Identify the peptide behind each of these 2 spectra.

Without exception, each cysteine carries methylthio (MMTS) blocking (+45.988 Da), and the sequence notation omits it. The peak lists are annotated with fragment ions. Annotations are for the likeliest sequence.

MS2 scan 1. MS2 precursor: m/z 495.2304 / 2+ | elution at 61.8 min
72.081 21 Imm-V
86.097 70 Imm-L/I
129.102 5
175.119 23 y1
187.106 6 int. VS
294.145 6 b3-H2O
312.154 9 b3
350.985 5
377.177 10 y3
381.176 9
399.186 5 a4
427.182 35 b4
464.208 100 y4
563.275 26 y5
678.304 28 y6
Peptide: (-17.03)-QSLDVSSDR, probability 0.99
Modified residues: cyclisation to pyroglutamate on the N-terminus
Cleavages seen: 5 of 8
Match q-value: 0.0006
Stretches of unproven order: Q1-L3, S7-D8

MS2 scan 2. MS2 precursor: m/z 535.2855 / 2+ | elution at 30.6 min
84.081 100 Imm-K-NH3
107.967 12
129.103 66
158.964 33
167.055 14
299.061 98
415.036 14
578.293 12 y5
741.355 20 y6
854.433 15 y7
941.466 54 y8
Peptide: KSLYTNTSR, probability 0.99
Modified residues: none
Cleavages seen: 4 of 8
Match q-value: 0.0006
Source protein: Large ribosomal subunit protein uL3 (RPL3, P14126)
Taxon: Saccharomyces cerevisiae
Stretches of unproven order: T5-R9

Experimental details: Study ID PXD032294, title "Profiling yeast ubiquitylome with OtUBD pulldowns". organism=Saccharomyces cerevisiae. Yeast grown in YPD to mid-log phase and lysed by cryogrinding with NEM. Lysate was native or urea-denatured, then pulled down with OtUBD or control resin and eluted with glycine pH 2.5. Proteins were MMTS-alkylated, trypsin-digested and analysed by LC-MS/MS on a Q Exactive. Sample details: material: whole cell lysate, affinity pulldown eluate; medium: YPD; time: mid-exponential phase. Protease for the digest: trypsin. The instrument used was Q Exactive.